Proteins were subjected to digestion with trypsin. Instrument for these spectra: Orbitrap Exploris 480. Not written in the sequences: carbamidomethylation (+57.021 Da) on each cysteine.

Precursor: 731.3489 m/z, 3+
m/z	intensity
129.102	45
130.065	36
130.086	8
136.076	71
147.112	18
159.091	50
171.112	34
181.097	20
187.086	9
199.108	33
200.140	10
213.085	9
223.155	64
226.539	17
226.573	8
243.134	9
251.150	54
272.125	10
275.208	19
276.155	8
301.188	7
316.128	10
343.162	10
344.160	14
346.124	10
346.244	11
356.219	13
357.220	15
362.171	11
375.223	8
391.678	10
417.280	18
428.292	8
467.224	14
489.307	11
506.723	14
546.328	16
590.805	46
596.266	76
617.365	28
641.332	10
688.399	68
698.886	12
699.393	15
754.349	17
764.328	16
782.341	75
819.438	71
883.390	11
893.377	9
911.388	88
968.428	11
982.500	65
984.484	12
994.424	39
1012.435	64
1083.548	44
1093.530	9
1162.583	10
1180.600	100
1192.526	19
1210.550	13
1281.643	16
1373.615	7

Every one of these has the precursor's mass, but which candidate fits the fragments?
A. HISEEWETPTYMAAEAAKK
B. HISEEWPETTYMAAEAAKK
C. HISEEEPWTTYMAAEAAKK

Answer: A, HISEEWETPTYMAAEAAKK. Count of matched b and y ions: 22 for A, 17 for B and 15 for C.

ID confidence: firm
What each peak is: 147.112 is y1 +K; 275.208 is y2 +K; 346.244 is y3 +A; 417.280 is y4 +A; 546.328 is y5 +E; 617.365 is y6 +A; 688.399 is y7 +A; 819.438 is y8 +M; 982.500 is y9 +Y; 1083.548 is y10 +T; 1180.600 is y11 +P; 590.805 is y11^2; 1281.643 is y12 +T; 641.332 is y12^2; 251.150 is b2 +HI; 467.224 is b4 +SE; 596.266 is b5 +E; 782.341 is b6 +W; 391.678 is b6^2; 911.388 is b7 +E; 1012.435 is b8 +T; 506.723 is b8^2; 129.102 is y1-H2O; 130.086 is y1-NH3; 1162.583 is y11-H2O; 764.328 is b6-H2O; 893.377 is b7-H2O; 994.424 is b8-H2O; 1192.526 is b10-H2O; 223.155 is a2; 754.349 is a6; 883.390 is a7; 171.112 is int(TP-CO); 181.097 is int(TP-H2O); 199.108 is int(TP); 200.140 is int(AK); 272.125 is int(AAE); 316.128 is int(EW); 343.162 is int(AAEA); 344.160 is int(PTY-H2O); 346.124 is int(SEE); 362.171 is int(PTY); 136.076 is imm. Y; 159.091 is imm. W